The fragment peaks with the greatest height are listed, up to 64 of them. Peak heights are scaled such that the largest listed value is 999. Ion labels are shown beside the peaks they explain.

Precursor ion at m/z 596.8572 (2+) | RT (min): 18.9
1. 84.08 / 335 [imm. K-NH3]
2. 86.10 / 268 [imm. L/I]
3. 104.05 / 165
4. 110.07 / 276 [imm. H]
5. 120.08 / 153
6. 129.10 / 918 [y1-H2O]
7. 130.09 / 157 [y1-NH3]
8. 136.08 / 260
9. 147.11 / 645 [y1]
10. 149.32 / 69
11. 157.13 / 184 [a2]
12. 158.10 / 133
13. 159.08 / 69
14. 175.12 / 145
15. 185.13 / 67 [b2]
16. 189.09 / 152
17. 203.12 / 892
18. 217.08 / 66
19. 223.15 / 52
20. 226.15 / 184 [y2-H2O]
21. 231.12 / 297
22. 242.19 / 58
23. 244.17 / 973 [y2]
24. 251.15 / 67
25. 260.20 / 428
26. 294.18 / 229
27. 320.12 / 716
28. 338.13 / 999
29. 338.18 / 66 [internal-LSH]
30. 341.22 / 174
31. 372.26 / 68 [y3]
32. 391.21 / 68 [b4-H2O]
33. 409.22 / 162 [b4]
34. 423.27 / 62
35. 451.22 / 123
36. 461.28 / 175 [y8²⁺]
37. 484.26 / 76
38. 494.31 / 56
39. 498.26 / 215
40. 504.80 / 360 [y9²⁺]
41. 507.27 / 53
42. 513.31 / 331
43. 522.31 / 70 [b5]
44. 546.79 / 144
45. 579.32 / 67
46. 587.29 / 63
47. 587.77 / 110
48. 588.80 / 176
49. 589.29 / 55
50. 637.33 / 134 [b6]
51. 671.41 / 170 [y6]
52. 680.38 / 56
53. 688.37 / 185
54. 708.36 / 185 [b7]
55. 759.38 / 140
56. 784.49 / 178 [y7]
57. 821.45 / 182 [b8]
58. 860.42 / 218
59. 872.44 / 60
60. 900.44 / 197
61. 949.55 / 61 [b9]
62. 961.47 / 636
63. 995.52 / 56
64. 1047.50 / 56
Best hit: ALSHIDALKPK
Estimated confidence: secure, 99%
Modified residues: none | Chemical formula: C54H93N15O15 | Error: +1.9 ppm | Cleavages seen: 9 of 10 | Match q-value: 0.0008 | Protein's organism: Psylliodes chrysocephalus | Termini: one end was not made by the enzyme

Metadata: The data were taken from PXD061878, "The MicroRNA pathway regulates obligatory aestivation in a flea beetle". Sample species: Psylliodes chrysocephalus. Proteolytic enzyme: trypsin. Data were collected with HCD fragmentation on Q Exactive.